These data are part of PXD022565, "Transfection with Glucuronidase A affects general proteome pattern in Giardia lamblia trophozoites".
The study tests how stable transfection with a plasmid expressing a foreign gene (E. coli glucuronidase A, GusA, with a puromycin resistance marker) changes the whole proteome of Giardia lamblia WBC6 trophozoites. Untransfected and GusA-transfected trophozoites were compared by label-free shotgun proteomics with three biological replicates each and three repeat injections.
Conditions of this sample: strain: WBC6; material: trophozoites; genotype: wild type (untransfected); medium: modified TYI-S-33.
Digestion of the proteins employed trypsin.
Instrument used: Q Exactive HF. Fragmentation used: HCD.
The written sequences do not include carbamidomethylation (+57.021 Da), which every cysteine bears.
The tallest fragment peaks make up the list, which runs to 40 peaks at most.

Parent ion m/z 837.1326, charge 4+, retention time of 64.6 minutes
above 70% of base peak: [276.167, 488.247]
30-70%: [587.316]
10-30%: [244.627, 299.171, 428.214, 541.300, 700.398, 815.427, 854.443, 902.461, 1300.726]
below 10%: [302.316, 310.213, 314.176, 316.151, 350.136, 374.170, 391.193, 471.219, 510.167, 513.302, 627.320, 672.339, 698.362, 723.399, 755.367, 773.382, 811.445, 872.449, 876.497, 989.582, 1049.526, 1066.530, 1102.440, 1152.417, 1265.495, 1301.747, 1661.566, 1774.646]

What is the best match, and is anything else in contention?
NLAEIMTVLSDNSEHFGDYCFSDLVPDTR, very strong

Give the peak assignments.
| m/z | ion |
|---|---|
| 244.627 | y4++ |
| 276.167 | y2 |
| 299.171 | b3 |
| 310.213 | int LVP |
| 316.151 | int LSD |
| 350.136 | int FSD |
| 374.170 | y3-NH3 |
| 391.193 | y3 |
| 428.214 | b4 |
| 471.219 | y4-NH3 |
| 488.247 | y4 |
| 510.167 | int CFSD |
| 513.302 | a5 |
| 541.300 | b5 |
| 587.316 | y5 |
| 672.339 | b6 |
| 700.398 | y6 |
| 773.382 | b7 |
| 815.427 | y7 |
| 854.443 | b8-H2O |
| 872.449 | b8 |
| 902.461 | y8 |
| 1049.526 | y9 |

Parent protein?
Gamma giardin (QR46_3560, A0A132NQX6), residues 272 to 300.

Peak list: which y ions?
y2, y3, y4, y5, y6, y7, y8 and y9.

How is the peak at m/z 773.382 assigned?
m/z: 773.382 | Ion: b7 | Description: the first 7 residues (NLAEIMT), charge 1+